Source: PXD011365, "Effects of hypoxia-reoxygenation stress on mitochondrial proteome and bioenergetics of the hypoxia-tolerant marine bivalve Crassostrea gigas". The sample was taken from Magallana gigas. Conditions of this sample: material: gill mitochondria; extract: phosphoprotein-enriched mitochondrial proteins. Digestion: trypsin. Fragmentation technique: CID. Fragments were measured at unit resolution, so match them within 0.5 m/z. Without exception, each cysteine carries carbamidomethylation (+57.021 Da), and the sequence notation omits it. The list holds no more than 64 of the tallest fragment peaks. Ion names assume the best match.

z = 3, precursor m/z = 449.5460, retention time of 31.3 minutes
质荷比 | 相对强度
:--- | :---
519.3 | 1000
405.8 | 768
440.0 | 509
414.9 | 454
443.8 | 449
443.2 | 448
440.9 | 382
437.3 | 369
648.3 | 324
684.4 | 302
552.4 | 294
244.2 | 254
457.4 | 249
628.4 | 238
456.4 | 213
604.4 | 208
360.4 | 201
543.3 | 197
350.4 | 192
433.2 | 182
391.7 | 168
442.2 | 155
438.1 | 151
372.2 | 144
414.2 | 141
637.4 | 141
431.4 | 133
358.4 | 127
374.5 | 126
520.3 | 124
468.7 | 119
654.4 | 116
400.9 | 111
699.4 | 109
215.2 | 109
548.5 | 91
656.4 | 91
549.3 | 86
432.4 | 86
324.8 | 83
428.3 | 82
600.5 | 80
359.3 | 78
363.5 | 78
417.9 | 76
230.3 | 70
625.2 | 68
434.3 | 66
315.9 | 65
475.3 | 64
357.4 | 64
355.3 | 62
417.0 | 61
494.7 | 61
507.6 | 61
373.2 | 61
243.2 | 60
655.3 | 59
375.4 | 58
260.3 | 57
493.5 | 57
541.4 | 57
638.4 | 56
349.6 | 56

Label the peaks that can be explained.
y4 (519.3) | y4^2 (260.3) | y5 (648.3) | y5^2 (324.8) | y6^2 (360.4) | y7^2 (417.9) | b3 (357.4) | b4 (456.4) | b6 (628.4) | b7 (699.4) | b7^2 (350.4) | b8^2 (414.9) | b8-H2O^2 (405.8) | a4 (428.3) | y2 or b2 (244.2) | b10-H2O^2 or y10-H2O^2 (543.3) | y10^2 or b10^2 (552.4) | p-H2O^3 (443.8) | y4 13C (520.3)

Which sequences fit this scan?
KDIVGDAECDPK (near certain, 99%)

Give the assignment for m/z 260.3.
The m/z 260.3 peak is y4^2, meaning the last 4 residues (CDPK), charge 2+.

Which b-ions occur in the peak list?
b3, b4, b6, b7 and b8.

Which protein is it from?
Protein sleepless (A0A8W8N454), residues 46 to 57 (not unique: other genes encoding it, 2).